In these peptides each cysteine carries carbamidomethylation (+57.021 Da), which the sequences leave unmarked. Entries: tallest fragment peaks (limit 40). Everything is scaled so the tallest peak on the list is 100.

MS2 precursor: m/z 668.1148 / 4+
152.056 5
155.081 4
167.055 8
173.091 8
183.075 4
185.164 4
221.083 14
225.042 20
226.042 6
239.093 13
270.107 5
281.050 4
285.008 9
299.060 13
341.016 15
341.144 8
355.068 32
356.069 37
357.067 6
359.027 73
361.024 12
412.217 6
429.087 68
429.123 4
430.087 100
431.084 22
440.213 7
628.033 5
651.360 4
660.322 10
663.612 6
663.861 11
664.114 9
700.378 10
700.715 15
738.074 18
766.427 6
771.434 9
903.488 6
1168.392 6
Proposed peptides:
1) EASAVLFTITKTVEYLHAQGVVHR (low, 60%)
Interpreted peaks: 738.07 (y19+++) | 700.72 (y18+++ 13C) | 663.86 (prec-NH3++++) | 700.38 (y18+++) | 664.11 (prec-NH3++++ 13C) | 341.14 (b4-H2O) | 173.09 (a2) | 440.21 (b5-H2O) | 903.49 (y8) | 663.61 (prec-H2O++++) | 766.43 (y7) | 270.11 (b3-H2O) | 651.36 (y17+++) | 183.08 (b2-H2O)

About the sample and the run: Digestion protease: trypsin. Note that fragmentation was by HCD.